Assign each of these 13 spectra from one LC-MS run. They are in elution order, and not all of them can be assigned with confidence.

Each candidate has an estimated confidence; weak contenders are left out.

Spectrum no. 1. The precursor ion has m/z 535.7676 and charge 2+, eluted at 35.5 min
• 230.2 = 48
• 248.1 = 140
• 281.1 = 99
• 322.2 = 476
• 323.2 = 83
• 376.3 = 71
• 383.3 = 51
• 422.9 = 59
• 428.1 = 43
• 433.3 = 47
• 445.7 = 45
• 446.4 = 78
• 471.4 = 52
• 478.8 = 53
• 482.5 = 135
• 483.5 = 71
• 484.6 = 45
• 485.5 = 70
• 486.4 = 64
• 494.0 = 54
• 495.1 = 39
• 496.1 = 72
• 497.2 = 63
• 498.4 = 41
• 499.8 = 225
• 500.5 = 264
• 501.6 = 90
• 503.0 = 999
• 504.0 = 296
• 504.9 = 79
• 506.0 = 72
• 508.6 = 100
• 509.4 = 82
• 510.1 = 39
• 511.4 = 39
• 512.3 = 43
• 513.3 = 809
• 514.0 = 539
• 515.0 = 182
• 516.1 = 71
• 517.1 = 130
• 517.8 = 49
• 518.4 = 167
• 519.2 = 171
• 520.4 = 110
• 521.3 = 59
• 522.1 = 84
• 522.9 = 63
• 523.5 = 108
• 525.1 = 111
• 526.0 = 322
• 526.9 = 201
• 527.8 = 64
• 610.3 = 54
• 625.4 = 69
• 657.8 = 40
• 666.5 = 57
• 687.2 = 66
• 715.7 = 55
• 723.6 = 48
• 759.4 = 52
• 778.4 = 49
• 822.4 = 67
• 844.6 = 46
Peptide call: unknown

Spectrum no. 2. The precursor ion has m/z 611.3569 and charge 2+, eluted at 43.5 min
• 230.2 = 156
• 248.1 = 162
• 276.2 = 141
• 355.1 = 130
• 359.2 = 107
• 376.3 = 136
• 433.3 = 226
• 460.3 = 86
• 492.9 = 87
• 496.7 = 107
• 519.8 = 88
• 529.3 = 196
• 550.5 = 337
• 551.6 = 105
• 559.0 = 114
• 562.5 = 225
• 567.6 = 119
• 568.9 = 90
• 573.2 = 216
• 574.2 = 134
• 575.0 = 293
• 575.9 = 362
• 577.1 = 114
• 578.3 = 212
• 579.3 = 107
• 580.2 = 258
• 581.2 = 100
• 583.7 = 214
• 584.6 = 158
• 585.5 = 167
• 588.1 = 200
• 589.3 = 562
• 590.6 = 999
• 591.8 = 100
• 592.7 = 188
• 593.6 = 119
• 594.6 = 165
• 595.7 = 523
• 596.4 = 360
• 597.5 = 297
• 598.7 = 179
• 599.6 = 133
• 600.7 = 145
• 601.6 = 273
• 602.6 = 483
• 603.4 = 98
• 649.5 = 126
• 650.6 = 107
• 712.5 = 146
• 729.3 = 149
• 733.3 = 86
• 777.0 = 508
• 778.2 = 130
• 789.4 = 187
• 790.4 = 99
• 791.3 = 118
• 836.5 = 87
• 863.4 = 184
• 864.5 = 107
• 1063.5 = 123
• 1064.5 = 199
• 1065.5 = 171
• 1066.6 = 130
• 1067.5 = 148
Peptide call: (+229.16)-ETISEGK(+229.16)
Confidence: 75%
Also possible: none close
Fragment matches:
b(1)	359.2
y(1)	376.3
y(2)	433.3
b(2)	460.3
y(3)	562.5
b(3)	573.2
precursor-H2O^2	602.6
y(4)	649.5
b(5)	789.4
b(5) isotope	790.4
y(6)	863.4
y(6) isotope	864.5

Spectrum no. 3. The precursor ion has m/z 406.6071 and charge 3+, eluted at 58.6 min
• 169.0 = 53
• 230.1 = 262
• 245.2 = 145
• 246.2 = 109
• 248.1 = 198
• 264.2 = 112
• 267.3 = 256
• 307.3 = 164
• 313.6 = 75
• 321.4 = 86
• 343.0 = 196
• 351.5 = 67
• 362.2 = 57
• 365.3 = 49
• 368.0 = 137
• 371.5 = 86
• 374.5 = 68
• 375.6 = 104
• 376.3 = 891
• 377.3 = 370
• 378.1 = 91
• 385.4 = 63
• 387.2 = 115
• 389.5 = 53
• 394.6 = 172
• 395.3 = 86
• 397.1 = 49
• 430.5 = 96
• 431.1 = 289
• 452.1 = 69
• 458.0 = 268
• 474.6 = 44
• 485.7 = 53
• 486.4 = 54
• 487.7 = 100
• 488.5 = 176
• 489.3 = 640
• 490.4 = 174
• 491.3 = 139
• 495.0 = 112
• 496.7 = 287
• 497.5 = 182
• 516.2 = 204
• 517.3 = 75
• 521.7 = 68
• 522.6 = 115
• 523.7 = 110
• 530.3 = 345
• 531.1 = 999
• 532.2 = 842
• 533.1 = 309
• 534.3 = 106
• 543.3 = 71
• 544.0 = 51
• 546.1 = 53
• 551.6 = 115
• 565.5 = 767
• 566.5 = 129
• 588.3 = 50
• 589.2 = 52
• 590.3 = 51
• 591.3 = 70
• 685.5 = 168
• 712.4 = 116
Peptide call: unidentified

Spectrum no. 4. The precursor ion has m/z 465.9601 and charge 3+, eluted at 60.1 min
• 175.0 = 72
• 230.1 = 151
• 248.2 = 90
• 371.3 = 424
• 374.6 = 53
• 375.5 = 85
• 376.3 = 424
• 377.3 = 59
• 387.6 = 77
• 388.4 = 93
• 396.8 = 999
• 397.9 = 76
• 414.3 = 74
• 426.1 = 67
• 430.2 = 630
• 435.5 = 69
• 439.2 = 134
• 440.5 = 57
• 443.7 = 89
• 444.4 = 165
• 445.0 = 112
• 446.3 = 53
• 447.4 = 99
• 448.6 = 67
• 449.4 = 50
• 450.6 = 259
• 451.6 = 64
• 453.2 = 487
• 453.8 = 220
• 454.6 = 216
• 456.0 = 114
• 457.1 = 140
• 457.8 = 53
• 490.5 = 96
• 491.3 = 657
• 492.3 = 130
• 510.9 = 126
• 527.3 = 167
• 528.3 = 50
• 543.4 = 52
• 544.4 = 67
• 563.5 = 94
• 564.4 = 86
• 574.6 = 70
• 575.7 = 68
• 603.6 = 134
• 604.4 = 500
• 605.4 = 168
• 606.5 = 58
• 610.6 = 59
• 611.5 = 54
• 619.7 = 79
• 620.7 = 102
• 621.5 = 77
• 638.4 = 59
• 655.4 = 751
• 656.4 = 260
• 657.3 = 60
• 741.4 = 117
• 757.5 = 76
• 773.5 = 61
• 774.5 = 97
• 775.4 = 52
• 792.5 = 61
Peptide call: (+229.16)-IAIQHLDK(+229.16)
Confidence: 90%
Also possible: none close
Modifications: a TMT 6/10/11-plex tag on the N-terminus and a TMT 6/10/11-plex tag on K8
Molecular formula: C58[13C]8H112N14[15N]2O16
Fragment matches:
y(4)^2	371.3
y(1)	376.3
y(1) isotope	377.3
b(5)^2	396.8
b(2)	414.3
b(6)-H2O^2	444.4
b(6)^2	453.2
y(2)	491.3
y(2) isotope	492.3
b(7)^2	510.9
b(3) or y(7)^2	527.3
y(3)	604.4
y(3) isotope	605.4
b(4)-NH3	638.4
b(4)	655.4
b(4) isotope	656.4
y(4)	741.4
b(5)-H2O	774.5
b(5)	792.5

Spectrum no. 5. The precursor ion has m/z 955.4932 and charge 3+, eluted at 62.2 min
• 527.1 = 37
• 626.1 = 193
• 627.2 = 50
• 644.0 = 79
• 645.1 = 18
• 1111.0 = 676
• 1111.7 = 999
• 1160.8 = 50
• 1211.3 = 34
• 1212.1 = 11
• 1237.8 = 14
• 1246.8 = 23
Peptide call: (+42.01)-SATAATVPPAAPAGEGGPPAPPPNLTSNRR
Confidence: 60%
Also possible: none close
Fragment matches:
b(6)-H2O	527.1
b(7)-H2O	626.1
b(7)-H2O isotope	627.2
y(23)^2	1111.0
y(24)^2	1160.8
y(25)^2	1211.3
y(26)^2	1246.8

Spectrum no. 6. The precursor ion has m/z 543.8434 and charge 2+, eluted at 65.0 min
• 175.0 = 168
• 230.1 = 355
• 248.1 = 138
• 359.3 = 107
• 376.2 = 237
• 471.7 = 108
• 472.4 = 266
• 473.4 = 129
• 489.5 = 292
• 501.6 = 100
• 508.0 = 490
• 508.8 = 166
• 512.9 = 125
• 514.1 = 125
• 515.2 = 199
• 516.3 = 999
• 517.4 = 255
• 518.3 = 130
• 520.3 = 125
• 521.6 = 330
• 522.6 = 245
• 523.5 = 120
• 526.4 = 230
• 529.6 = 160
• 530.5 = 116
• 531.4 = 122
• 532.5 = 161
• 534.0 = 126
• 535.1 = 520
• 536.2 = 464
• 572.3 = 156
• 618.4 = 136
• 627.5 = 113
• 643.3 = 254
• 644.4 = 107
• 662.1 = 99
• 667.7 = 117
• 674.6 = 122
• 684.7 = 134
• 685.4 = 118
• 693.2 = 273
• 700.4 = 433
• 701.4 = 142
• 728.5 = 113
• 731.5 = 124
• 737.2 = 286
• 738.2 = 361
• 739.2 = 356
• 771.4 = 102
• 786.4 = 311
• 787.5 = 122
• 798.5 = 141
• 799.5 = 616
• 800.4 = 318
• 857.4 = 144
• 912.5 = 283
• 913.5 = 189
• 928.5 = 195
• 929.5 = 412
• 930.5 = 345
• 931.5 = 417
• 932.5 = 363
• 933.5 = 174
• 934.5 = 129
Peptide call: (+229.16)-ATIQGVLR
Confidence: 95%
Also possible: none close
Modifications: a TMT 6/10/11-plex tag on the N-terminus
Molecular formula: C45[13C]4H88N13[15N]O13
Fragment matches:
y(1)	175.0
b(3)	515.2
precursor-H2O^2	535.1
y(5)	572.3
b(4)	643.3
b(4) isotope	644.4
y(6)	685.4
b(5)	700.4
b(5) isotope	701.4
a(6)	771.4
y(7)	786.4
y(7) isotope	787.5
b(6)	799.5
b(6) isotope	800.4
b(7)	912.5
b(7) isotope	913.5

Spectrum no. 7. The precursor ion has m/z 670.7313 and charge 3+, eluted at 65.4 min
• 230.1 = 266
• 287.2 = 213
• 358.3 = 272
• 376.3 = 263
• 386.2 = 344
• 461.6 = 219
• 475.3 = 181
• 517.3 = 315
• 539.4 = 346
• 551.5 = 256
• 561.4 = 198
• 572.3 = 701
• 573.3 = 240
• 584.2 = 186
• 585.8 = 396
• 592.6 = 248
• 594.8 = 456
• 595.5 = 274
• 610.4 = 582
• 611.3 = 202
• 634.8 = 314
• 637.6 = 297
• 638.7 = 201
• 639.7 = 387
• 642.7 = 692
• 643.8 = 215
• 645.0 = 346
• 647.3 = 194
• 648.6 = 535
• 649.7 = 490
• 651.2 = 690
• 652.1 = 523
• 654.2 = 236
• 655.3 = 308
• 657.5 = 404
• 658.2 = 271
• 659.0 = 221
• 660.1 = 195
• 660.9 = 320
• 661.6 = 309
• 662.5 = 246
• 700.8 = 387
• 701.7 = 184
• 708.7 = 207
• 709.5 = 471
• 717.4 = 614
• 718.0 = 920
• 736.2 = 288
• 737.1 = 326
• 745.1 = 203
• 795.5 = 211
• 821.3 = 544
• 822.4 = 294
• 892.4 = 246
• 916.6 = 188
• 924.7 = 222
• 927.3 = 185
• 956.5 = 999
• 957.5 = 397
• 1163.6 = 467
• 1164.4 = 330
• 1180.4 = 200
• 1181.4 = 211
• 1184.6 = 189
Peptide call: (+229.16)-K(+229.16)EAAENSLVAYK(+229.16)
Confidence: 90%
Also possible: none close
Modifications: a TMT 6/10/11-plex tag on the N-terminus, a TMT 6/10/11-plex tag on K1 and a TMT 6/10/11-plex tag on K12
Molecular formula: C82[13C]12H155N18[15N]3O26
Fragment matches:
y(1)-H2O	358.3
y(1)	376.3
y(2)	539.4
b(6)^2	551.5
b(7)^2	594.8
y(3)	610.4
y(3) isotope	611.3
b(8)^2	651.2
b(9)^2	700.8
y(4)	709.5

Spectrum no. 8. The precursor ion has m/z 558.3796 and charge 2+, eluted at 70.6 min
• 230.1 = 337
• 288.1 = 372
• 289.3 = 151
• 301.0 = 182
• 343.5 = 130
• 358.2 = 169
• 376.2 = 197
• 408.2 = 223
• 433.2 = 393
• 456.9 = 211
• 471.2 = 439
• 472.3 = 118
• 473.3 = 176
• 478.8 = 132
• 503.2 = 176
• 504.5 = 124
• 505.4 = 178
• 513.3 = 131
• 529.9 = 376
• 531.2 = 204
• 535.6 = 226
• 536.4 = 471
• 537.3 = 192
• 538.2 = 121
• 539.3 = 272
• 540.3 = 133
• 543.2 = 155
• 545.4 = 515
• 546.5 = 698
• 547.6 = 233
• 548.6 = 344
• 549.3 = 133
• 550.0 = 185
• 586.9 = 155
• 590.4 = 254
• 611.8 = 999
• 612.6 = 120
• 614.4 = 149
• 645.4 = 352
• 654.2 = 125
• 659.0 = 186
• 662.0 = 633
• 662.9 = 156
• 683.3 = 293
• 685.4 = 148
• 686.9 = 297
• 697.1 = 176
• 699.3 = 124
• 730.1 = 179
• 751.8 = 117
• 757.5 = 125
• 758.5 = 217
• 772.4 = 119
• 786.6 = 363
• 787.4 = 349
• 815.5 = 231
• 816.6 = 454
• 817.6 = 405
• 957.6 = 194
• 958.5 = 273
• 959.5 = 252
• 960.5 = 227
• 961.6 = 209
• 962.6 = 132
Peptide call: (+229.16)-AGLVIGK(+229.16)
Confidence: 85%
Also possible: none close
Modifications: a TMT 6/10/11-plex tag on the N-terminus and a TMT 6/10/11-plex tag on K7
Molecular formula: C46[13C]8H96N10[15N]2O12
Fragment matches:
b(1)	301.0
b(2) or y(1)-H2O	358.2
y(1)	376.2
y(2)	433.2
b(3)	471.2
b(3) isotope	472.3
y(3)	546.5
y(3) isotope	547.6
precursor-H2O^2	549.3
y(4)	645.4
b(5)	683.3
y(5)	758.5
y(6)	815.5

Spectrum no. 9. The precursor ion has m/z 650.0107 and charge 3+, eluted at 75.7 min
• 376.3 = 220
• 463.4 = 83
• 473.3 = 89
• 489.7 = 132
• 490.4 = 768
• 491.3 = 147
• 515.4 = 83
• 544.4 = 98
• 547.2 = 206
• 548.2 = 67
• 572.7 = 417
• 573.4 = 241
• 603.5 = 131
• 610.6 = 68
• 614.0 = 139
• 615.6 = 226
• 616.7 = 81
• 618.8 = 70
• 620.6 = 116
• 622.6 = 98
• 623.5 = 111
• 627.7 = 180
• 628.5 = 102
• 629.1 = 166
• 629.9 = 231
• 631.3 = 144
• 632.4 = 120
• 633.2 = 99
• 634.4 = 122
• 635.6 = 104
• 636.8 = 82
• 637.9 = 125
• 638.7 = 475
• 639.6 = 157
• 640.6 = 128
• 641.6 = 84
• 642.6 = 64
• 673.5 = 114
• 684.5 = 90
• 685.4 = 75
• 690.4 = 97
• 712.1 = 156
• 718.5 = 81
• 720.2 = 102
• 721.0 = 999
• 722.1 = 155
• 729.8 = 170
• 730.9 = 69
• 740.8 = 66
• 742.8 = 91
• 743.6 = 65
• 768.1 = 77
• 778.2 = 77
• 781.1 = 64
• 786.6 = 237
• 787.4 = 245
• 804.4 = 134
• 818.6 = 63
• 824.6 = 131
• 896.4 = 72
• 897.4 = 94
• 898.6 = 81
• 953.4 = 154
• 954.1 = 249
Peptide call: (+229.16)-DAMPSDANLNSINK(+229.16)
Confidence: 99%
Also possible: none close
Modifications: a TMT 6/10/11-plex tag on the N-terminus and a TMT 6/10/11-plex tag on K14
Molecular formula: C76[13C]8H140N20[15N]2O28S
Fragment matches:
y(1)	376.3
y(2)	490.4
y(2) isotope	491.3
b(3)	547.2
b(3) isotope	548.2
b(9)^2	572.7
y(3)	603.5
b(10)^2	629.9
y(4)	690.4
b(12)-H2O^2	721.0
b(12)^2	729.8
y(5)	804.4

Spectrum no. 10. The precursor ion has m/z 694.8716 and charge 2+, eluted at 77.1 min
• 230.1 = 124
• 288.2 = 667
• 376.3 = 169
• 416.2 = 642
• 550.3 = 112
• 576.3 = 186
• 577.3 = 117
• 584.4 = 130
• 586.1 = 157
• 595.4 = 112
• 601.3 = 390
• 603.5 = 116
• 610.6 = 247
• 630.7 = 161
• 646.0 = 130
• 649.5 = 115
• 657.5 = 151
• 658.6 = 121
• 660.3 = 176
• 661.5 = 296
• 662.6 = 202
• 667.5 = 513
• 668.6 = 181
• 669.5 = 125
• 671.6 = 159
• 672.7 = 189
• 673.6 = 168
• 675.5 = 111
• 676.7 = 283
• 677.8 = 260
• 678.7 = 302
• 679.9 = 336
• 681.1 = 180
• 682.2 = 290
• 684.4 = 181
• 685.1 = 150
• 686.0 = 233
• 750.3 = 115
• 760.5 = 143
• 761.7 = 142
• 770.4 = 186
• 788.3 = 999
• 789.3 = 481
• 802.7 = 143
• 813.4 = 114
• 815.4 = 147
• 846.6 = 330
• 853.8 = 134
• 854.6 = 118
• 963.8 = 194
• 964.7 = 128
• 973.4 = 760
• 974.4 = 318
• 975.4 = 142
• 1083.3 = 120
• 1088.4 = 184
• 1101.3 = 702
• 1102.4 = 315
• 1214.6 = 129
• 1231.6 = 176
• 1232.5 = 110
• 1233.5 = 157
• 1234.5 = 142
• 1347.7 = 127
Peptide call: (+229.16)-ADC(+57.02)LVPSEIR
Confidence: 85%
Also possible: none close
Modifications: a TMT 6/10/11-plex tag on the N-terminus and carbamidomethylation on C3
Molecular formula: C56[13C]4H102N15[15N]O19S
Fragment matches:
y(2)	288.2
b(2)	416.2
b(3)	576.3
y(5)	601.3
precursor-H2O^2	686.0
b(5)-H2O	770.4
b(5)	788.3
b(5) isotope	789.3
y(7)	813.4
y(8)	973.4
y(8) isotope	974.4
b(8)-H2O	1083.3
y(9)	1088.4
b(8)	1101.3
b(8) isotope	1102.4
b(9)	1214.6

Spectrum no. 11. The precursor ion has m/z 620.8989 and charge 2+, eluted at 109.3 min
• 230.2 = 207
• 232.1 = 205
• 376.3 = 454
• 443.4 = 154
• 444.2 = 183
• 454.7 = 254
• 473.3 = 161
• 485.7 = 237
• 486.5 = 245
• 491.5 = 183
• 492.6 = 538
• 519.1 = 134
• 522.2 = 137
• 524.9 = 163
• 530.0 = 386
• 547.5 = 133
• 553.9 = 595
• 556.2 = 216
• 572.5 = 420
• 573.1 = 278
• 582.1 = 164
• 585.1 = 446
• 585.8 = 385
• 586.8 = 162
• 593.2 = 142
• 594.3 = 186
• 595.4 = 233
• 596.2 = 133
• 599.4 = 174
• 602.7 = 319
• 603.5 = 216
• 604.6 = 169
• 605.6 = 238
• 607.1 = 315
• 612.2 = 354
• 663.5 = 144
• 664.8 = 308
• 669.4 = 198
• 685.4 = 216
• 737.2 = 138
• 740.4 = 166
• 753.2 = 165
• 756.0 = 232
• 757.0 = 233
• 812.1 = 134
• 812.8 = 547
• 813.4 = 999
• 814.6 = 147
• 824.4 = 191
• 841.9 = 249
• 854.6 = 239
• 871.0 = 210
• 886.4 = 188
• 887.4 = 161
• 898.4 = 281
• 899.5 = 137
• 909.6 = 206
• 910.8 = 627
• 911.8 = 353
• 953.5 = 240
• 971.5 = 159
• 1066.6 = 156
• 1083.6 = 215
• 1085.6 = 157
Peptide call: (+229.16)-LNVLANVIR
Confidence: 85%
Also possible: none close
Modifications: a TMT 6/10/11-plex tag on the N-terminus
Molecular formula: C53[13C]4H102N15[15N]O14
Fragment matches:
b(3)	556.2
y(5)	572.5
precursor-H2O^2	612.2
b(4)	669.4
y(6)	685.4
b(5)	740.4
b(6)	854.6
y(8)	898.4
y(8) isotope	899.5
b(7)	953.5
b(8)	1066.6

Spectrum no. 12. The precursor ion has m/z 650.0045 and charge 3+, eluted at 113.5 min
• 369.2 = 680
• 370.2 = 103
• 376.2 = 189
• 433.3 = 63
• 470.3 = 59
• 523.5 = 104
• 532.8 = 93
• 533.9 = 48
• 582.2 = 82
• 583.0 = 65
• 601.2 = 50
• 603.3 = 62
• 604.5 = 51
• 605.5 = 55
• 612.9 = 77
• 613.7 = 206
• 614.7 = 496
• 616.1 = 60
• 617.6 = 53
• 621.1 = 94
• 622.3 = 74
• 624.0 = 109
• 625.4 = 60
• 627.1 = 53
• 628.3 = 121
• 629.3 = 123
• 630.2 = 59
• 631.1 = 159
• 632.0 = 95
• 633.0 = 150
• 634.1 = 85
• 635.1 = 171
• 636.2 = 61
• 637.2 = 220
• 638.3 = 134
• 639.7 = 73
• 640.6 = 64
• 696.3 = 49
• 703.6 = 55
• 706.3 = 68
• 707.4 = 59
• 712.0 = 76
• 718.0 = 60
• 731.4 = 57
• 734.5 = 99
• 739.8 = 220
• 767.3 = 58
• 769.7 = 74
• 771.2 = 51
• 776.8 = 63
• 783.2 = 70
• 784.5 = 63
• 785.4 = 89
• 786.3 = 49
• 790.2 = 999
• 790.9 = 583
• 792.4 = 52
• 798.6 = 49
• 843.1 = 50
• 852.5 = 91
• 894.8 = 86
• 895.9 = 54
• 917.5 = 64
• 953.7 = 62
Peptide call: (+229.16)-DVSDTVAFVEWTPPR
Confidence: 80%
Also possible: none close
Fragment matches:
y(3)	369.2
y(3) isotope	370.2
y(4)	470.3
b(8)^2	532.8
b(9)^2	582.2
b(4)-H2O	628.3
b(11)^2	739.8
y(6)	785.4
y(6) isotope	786.3
b(12)^2	790.2
b(7)	917.5

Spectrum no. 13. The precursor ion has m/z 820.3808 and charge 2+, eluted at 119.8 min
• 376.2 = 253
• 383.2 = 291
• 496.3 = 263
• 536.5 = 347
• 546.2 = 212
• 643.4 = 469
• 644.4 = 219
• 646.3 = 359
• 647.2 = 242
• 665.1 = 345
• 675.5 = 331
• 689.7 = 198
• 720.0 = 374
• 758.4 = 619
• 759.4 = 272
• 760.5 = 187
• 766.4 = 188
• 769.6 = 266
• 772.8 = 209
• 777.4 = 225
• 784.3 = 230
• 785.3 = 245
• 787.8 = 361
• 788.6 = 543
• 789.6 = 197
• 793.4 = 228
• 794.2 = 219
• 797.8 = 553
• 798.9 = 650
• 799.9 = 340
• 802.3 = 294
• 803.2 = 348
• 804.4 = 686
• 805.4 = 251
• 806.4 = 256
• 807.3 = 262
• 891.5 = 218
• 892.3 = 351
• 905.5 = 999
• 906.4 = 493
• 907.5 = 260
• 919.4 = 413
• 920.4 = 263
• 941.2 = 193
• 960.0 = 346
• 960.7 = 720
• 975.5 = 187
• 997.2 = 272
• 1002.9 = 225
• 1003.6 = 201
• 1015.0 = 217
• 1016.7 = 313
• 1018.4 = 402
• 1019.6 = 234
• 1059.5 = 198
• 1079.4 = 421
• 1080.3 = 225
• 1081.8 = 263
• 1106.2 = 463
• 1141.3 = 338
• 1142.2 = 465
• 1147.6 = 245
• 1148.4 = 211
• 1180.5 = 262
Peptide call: unknown

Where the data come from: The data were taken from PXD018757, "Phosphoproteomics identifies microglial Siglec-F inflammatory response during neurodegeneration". Sample from Mus musculus. Sample conditions: method: TMT labelled, phosphopeptide enrichment, LC-MS/MS. For digestion, trypsin was used. Dissociation method: CID. Fragments were measured at unit resolution, so match them within 0.5 m/z.